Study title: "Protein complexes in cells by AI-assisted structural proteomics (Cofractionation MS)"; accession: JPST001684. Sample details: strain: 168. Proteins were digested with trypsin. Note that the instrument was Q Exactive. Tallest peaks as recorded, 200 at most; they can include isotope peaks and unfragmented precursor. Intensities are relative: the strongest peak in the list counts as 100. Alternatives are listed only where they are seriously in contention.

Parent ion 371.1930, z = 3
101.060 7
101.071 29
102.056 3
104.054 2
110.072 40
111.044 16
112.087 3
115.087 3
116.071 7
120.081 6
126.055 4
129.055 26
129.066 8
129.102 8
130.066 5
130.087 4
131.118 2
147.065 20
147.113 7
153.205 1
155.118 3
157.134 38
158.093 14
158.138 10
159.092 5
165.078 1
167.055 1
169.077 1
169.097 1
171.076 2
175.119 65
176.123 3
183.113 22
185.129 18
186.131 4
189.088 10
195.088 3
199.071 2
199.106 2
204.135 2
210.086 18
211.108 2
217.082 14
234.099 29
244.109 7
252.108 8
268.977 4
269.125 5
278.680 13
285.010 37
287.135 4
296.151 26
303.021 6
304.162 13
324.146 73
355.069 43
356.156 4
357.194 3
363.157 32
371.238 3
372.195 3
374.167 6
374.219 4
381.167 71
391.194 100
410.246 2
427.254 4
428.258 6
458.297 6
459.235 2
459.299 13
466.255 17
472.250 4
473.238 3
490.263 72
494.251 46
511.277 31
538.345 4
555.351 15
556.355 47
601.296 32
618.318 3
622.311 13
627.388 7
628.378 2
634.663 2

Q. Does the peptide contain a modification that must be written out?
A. Nope.

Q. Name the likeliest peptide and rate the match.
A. HWGLQVSER, confident, 99%

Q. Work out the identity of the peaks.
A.
175.119,y1
304.162,y2
391.194,y3
490.263,y4
618.318,y5
324.146,b2
381.167,b3
494.251,b4
622.311,b5
158.093,y1-NH3
287.135,y2-NH3
374.167,y3-NH3
472.250,y4-H2O
473.238,y4-NH3
601.296,y5-NH3
363.157,b3-H2O
296.151,a2
466.255,a4
189.088,SE-CO internal
199.071,SE-H2O internal
217.082,SE internal
244.109,WG internal
357.194,WGL internal
101.071,Q immonium
102.056,E immonium
110.072,H immonium
112.087,R-NH3 immonium
159.092,W immonium
176.123,y1 isotope